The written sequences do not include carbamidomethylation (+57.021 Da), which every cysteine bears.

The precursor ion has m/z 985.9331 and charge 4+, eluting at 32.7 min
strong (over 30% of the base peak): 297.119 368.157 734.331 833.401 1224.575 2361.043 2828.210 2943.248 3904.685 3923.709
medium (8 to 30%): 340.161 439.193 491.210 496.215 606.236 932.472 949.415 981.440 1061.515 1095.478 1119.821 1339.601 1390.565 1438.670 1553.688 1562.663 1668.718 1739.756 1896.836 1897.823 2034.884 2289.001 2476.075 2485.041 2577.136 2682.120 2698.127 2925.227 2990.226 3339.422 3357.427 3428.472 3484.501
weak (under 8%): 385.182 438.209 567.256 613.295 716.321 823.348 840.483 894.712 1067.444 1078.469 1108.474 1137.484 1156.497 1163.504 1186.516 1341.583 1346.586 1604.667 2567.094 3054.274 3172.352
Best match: QQGAAGAGQTQDGGHTDAGPTHGTADDVDYEVVKDNDDK (prob. 99%)
PTMs: none
Elemental formula: C159H242N50O68
Monoisotopic mass: 3939.7016 Da
Intensity explained: 68%
Cleavages seen: 23 of 38
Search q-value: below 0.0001
Source protein: Chaperone protein DnaK (dnaK, A0A0B7GVT9)
Location: 599-637
Neutral mass: 3939.703 Da
What each peak is: b3-NH3 (297.119), b4-NH3 (368.157), b4 (385.182), b5-H2O (438.209), b5-NH3 (439.193), y4 (491.210), b6-NH3 (496.215), b7-NH3 (567.256), y5 (606.236), y6-H2O (716.321), y6 (734.331), y7 (833.401), y8 (932.472), y17 2+ (949.415), y9 (1061.515), b12-H2O (1095.478), y20-NH3 2+ (1108.474), y32 3+ (1119.821), y10 (1224.575), y11 (1339.601), b15-H2O (1346.586), y12 (1438.670), y13 (1553.688), b17-H2O (1562.663), y14 (1668.718), y15 (1739.756), y17 (1897.823), y18 (2034.884), y22 (2361.043), y23 (2476.075), b27-H2O (2485.041), y24 (2577.136), y27 (2828.210), y28-H2O (2925.227), y28 (2943.248), y29-NH3 (3054.274), y30 (3172.352), y32-H2O (3339.422), y32 (3357.427), y33 (3428.472)

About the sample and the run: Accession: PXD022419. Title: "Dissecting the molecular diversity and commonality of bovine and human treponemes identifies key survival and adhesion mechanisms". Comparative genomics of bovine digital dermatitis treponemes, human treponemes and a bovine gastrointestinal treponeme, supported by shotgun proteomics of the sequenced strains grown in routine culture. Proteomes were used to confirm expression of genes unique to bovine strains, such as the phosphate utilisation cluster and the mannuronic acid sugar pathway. Sample conditions: organism: Treponema phagedenis; material: cell pellet. Peptides were produced with trypsin as the protease. The spectra were recorded on Q Exactive.